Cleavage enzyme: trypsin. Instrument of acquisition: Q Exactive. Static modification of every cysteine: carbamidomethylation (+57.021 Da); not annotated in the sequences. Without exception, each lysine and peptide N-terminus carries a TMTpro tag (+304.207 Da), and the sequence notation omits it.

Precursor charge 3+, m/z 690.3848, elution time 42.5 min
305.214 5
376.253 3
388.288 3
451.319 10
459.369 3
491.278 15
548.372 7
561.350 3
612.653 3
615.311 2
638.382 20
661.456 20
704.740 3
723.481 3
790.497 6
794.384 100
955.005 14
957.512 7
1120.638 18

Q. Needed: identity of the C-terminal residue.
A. The residue is lysine (K).

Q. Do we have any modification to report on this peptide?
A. Modifications to report: none.

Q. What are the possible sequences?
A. ADSTDIRSEEPLK
Confidence in the match: firm, 99%

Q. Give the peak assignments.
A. 305.214 (cleaved tag) | 376.253 (b1) | 451.319 (y1) | 491.278 (b2) | 638.382 (y8^2) | 661.456 (y3) | 790.497 (y4) | 794.384 (b5)

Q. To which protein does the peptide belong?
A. Lysine-specific demethylase 3B (KDM3B, Q7LBC6), residues 1181 to 1193.

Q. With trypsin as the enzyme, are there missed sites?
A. Number missed: 1, directly after R7.

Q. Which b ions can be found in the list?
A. b1, b2 and b5.